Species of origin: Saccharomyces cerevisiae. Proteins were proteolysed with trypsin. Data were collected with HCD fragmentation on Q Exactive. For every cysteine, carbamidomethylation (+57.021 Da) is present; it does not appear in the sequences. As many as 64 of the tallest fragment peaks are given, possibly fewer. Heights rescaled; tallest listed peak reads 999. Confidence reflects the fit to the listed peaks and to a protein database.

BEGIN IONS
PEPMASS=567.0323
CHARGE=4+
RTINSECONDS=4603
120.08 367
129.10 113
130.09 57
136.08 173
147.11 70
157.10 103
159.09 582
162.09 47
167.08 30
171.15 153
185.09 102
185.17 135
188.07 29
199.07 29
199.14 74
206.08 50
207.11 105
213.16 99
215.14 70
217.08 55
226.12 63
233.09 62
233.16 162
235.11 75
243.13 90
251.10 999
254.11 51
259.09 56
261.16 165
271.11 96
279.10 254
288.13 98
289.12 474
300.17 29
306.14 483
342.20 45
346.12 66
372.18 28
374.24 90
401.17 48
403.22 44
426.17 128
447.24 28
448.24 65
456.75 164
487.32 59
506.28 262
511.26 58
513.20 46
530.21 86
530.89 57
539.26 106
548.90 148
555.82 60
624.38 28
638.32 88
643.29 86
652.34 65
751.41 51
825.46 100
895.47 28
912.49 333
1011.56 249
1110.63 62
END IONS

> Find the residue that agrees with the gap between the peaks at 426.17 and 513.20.
That is a gap of 87.03, so it matches serine (S) (residue mass 87.03).

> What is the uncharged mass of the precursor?
In daltons, 2264.100, from (m/z − 1.00728) × 4.

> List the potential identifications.
1. DYFSPSSEELVVSSNHLLNK - high

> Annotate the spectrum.
| m/z | ion |
|---|---|
| 147.11 | y1 |
| 261.16 | y2 |
| 374.24 | y3 |
| 487.32 | y4 |
| 624.38 | y5 |
| 825.46 | y7 |
| 912.49 | y8 |
| 456.75 | y8 2+ |
| 1011.56 | y9 |
| 506.28 | y9 2+ |
| 1110.63 | y10 |
| 555.82 | y10 2+ |
| 279.10 | b2 |
| 426.17 | b3 |
| 513.20 | b4 |
| 129.10 | y1-H2O |
| 130.09 | y1-NH3 |
| 895.47 | y8-NH3 |
| 251.10 | a2 |
| 157.10 | SP-CO internal |
| 167.08 | SP-H2O internal |
| 171.15 | VV-CO internal |
| 185.09 | SP internal |
| 185.17 | LV-CO internal |
| 199.07 | SE-H2O internal |
| 199.14 | VV internal |
| 207.11 | FS-CO internal |
| 213.16 | LV internal |
| 215.14 | EL-CO internal |
| 217.08 | SE internal |
| 235.11 | FS internal |
| 243.13 | EL internal |
| 259.09 | EE internal |
| 342.20 | ELV internal |
| 346.12 | SEE internal |
| 372.18 | EEL internal |
| 401.17 | PSSE internal |
| 530.21 | PSSEE internal |
| 643.29 | PSSEEL internal |
| 120.08 | imm(F) |
| 136.08 | imm(Y) |